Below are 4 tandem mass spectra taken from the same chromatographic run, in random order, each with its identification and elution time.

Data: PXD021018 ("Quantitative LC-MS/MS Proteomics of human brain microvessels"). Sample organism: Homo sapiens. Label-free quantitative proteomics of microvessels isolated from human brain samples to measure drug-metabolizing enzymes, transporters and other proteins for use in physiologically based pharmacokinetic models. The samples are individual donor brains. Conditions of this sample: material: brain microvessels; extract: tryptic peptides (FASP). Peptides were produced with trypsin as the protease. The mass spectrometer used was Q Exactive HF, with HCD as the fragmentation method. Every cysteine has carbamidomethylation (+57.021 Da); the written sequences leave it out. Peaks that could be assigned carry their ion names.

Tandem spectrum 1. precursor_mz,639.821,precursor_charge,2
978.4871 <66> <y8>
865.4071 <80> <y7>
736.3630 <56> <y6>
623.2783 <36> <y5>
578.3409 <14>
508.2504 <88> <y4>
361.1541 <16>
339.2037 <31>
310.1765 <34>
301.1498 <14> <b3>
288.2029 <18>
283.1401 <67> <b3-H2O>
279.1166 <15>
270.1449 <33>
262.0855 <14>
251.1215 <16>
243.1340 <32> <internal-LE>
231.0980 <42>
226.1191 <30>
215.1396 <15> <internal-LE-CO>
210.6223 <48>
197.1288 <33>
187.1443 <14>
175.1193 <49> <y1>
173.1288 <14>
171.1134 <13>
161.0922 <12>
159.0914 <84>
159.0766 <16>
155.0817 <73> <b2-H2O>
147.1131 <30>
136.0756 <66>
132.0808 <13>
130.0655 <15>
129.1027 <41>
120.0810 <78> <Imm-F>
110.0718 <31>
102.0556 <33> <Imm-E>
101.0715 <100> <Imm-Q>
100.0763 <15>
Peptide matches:
#1 ATQLELDGFER (prob. 99%)
Eluted at 78.2 min

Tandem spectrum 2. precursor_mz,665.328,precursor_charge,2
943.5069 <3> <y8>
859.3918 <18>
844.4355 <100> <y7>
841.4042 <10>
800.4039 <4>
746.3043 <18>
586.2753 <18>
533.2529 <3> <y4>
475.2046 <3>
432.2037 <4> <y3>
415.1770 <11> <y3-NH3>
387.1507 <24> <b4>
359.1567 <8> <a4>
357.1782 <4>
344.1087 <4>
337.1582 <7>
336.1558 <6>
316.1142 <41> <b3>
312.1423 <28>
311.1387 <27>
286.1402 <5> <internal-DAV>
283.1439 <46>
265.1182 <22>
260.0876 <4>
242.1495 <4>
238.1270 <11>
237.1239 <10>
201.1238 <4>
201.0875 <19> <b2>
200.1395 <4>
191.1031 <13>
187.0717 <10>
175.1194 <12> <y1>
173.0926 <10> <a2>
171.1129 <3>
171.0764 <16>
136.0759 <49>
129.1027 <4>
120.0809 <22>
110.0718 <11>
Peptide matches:
#1 AEDAVPTLTPCR (prob. 99%)
Eluted at 44.5 min

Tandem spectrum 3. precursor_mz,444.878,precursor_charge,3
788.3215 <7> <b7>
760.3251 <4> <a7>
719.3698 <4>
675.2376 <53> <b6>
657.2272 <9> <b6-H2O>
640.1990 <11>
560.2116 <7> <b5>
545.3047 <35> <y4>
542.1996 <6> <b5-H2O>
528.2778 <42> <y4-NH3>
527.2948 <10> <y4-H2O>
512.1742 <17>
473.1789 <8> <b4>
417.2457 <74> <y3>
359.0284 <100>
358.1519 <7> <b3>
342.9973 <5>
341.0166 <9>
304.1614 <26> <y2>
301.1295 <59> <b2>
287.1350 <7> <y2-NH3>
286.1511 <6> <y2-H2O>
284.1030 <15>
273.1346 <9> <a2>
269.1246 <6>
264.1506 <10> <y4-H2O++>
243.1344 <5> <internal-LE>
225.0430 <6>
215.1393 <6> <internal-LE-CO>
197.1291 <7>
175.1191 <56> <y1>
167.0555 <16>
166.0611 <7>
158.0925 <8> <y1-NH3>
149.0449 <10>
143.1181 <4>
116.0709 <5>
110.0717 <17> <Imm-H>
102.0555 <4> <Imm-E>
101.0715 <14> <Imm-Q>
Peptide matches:
#1 YHGDSDLQLER (prob. 99%)
Eluted at 22.7 min

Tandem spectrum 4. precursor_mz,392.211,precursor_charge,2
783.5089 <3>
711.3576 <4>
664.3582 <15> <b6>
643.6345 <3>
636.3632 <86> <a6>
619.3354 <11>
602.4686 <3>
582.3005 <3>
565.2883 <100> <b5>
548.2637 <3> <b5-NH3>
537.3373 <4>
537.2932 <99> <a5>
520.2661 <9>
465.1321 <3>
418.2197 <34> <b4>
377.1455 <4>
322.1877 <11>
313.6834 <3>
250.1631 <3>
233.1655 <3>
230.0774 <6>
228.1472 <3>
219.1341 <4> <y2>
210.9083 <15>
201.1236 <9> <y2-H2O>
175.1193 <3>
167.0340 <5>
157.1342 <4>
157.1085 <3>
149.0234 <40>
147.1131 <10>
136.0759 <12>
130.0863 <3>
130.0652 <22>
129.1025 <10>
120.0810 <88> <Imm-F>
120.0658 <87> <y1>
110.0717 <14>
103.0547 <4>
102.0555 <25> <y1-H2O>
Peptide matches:
#1 RGFGFVT (prob. 85%)
Eluted at 49.0 min